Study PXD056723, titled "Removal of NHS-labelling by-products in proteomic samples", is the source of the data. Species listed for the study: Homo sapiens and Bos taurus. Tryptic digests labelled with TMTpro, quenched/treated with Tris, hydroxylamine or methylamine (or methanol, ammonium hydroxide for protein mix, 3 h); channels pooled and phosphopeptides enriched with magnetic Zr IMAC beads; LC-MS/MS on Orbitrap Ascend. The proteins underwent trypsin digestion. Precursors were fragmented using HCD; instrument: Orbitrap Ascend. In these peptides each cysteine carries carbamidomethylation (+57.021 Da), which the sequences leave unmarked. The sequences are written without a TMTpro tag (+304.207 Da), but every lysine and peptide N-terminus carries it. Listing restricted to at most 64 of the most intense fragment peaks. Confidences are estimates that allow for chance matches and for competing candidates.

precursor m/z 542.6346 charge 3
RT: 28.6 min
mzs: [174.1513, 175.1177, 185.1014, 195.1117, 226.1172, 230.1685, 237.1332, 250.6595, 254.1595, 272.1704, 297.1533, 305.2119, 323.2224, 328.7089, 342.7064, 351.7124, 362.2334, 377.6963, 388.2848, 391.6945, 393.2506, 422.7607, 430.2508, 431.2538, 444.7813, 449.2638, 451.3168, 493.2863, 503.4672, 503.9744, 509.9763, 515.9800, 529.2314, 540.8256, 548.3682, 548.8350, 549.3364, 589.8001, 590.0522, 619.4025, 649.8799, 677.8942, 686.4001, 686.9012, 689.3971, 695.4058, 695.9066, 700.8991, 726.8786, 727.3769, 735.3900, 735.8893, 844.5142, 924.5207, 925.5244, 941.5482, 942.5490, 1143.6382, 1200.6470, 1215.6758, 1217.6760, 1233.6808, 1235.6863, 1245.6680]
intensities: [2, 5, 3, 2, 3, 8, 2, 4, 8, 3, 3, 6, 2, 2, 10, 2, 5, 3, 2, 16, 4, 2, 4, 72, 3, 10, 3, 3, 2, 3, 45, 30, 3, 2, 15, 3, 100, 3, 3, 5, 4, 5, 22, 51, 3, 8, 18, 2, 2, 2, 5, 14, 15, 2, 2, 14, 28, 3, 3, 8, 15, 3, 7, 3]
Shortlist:
#1 GS(ph)PRPQAPK [99%]
Precursor mass error: -7.8 ppm | Intensity explained: 49% | Bond coverage: 6 of 8 | Protein match: Nucleolar and coiled-body phosphoprotein 1 (NOLC1, Q14978) | Residues: 537-545 | Species: Homo sapiens
What each peak is:
* 549.3364 = y7²⁺
* 431.2538 = b2-H3PO4
* 509.9763 = prec-H3PO4³⁺
* 391.6945 = b4²⁺
* 548.3682 = y2
* 844.5142 = y5
* 342.7064 = b4-H3PO4²⁺
* 254.1595 = internal PR
* 305.2119 = tag ion
* 619.4025 = y3
* 362.2334 = b1
* 226.1172 = internal PQ
* 451.3168 = y1
* 529.2314 = b2
* 297.1533 = internal PQA
* 422.7607 = y5²⁺
* 540.8256 = y7-NH3²⁺